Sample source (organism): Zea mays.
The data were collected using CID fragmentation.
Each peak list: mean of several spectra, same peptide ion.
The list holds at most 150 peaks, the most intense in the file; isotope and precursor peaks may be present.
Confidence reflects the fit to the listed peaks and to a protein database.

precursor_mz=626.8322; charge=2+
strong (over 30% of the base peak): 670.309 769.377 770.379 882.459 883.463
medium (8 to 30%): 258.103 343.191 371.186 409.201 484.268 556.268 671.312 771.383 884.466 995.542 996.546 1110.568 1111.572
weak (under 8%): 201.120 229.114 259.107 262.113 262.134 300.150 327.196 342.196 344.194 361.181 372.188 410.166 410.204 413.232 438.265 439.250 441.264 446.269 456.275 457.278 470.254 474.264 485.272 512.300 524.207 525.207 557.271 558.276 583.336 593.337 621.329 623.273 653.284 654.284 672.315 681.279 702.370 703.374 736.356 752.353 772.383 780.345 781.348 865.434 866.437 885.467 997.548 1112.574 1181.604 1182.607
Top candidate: AADILVNFFDK
Confidence: high, 99%
Chemical formula: C59H89N13O17
Calculated monoisotopic mass: 1251.6499 Da
Bonds covered: 9 of 10
Protein match: Sucrose synthase 1 (SH-1, P04712)
Order not fixed by the main ion series: D10-K11
Assignments: int DI-CO 201.120 | int DI 229.114 | b3 258.103 | b3 M+1 259.107 | int NF 262.113 | y2 262.134 | int ADI 300.150 | int LVN 327.196 | int DIL 342.196 | a4 343.191 | a4 M+1 344.194 | int VNF 361.181 | b4 371.186 | b4 M+1 372.188 | y3 409.201 | int FFD 410.166 | y3 M+1 410.204 | int ADIL 413.232 | int DILV 441.264 | a5 456.275 | a5 M+1 457.278 | int LVNF 474.264 | b5 484.268 | b5 M+1 485.272 | int NFFD 524.207 | int NFFD M+1 525.207 | y4 556.268 | y4 M+1 557.271 | y4 M+2 558.276 | b6 583.336 | y5-NH3 653.284 | y5-NH3 M+1 654.284 | y5 670.309 | y5 M+1 671.312 | y5 M+2 672.315 | y6-NH3 752.353 | y6 769.377 | y6 M+1 770.379 | y6 M+2 771.383 | y6 M+3 772.383 | y7-NH3 865.434 | y7-NH3 M+1 866.437 | y7 882.459 | y7 M+1 883.463 | y7 M+2 884.466 | y7 M+3 885.467 | y8 995.542 | y8 M+1 996.546 | y8 M+2 997.548 | y9 1110.568 | y9 M+1 1111.572 | y9 M+2 1112.574 | y10 1181.604 | y10 M+1 1182.607